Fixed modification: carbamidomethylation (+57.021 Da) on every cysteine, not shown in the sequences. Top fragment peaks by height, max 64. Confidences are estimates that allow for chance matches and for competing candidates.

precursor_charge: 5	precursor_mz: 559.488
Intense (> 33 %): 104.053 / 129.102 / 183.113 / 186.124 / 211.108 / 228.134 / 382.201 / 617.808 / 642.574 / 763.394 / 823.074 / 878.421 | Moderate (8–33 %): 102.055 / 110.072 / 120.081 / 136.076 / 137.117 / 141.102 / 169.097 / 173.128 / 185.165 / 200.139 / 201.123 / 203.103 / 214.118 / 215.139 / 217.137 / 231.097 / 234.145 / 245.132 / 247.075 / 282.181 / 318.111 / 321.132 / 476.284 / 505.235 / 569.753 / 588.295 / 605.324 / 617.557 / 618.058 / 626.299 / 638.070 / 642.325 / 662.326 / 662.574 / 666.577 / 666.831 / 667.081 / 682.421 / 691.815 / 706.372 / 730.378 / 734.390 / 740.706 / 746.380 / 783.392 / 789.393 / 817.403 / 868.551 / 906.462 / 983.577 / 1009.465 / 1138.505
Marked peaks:
234.145 y2 +SK
476.284 y4 +NK
605.324 y5 +E
706.372 y6 +T
763.394 y7 +G
382.201 y7^2
878.421 y8 +D
1009.465 y9 +M
505.235 y9^2
1138.505 y10 +E
569.753 y10^2
626.299 y11^2 +I
691.815 y12^2 +M
746.380 y19^3
789.393 y20^3 +E
823.074 y21^3 +T
228.134 b2 +LN
129.102 y1-18
588.295 y5-17
211.108 b2-17
200.139 a2
102.055 imm(E)
104.053 imm(M)
Shortlist:
- LNVTEQEKIDKLMIEMDGTENKSK	very high, 99%
Formula: C117H201N31O43S2; Monoisotopic mass: 2792.3936 Da; Organism: Homo sapiens; Observed mass: 2792.404 Da; Stretches of unproven order: L1-N2, Q6-L12, N21-K22, S23-K24

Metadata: In terms of species, the sample is from Homo sapiens. Conditions of this sample: extract: whole proteome; method: triplex SILAC (light/medium/heavy), basic reversed-phase fractionation, Q Exactive; silac mix: light DMSO, medium lenalidomide 1 uM, heavy lenalidomide 10 uM; fraction: 02. Digestion of the proteins employed trypsin. Fragmentation was done with HCD.